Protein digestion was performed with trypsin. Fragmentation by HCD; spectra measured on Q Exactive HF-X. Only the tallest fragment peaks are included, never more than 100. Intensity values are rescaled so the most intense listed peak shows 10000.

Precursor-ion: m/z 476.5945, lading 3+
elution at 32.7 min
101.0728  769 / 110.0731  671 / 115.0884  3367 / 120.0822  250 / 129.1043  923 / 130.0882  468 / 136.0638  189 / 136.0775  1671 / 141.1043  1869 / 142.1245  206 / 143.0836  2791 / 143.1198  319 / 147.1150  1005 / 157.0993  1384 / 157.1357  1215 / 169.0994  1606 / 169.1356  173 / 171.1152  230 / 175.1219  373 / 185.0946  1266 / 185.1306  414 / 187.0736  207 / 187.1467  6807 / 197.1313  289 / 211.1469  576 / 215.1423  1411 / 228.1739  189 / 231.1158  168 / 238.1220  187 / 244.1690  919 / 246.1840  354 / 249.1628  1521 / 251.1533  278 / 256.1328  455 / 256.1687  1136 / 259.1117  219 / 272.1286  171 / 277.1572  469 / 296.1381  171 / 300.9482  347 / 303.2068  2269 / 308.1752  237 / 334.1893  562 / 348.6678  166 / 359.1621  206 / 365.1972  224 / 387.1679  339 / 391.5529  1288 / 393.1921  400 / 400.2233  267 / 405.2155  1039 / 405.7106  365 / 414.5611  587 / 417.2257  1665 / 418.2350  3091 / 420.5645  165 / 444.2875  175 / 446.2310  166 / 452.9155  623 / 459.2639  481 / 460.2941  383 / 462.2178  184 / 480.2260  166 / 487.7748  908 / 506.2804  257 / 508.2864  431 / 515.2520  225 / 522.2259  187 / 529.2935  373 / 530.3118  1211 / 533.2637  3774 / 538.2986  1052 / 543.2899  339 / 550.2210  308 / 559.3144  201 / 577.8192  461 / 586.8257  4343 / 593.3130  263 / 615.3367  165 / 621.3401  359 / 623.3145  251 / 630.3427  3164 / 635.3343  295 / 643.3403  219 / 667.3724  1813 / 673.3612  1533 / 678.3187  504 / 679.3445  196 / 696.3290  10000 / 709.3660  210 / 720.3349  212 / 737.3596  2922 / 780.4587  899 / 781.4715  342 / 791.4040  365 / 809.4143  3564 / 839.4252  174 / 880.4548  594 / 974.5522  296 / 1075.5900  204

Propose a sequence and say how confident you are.
APSPTGHLHIGNAR - high

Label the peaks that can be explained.
110.0731 [imm. H]; 141.1043 [a2]; 169.0994 [b2]; 175.1219 [y1]; 238.1220 [b3-H2O]; 256.1328 [b3]; 296.1381 [int TGH]; 308.1752 [int GHL]; 334.1893 [y6++]; 391.5529 [y11+++]; 393.1921 [int PTGH]; 417.2257 [y4]; 420.5645 [y12+++]; 452.9155 [y13+++]; 459.2639 [y8++]; 487.7748 [y9++]; 506.2804 [b10++]; 529.2935 [y10-H2O++]; 530.3118 [y5]; 538.2986 [y10++]; 577.8192 [y11-H2O++]; 586.8257 [y11++]; 621.3401 [y12-H2O++]; 630.3427 [y12++]; 643.3403 [int PTGHLH]; 667.3724 [y6]; 780.4587 [y7]; 880.4548 [b9-H2O]; 1075.5900 [y10]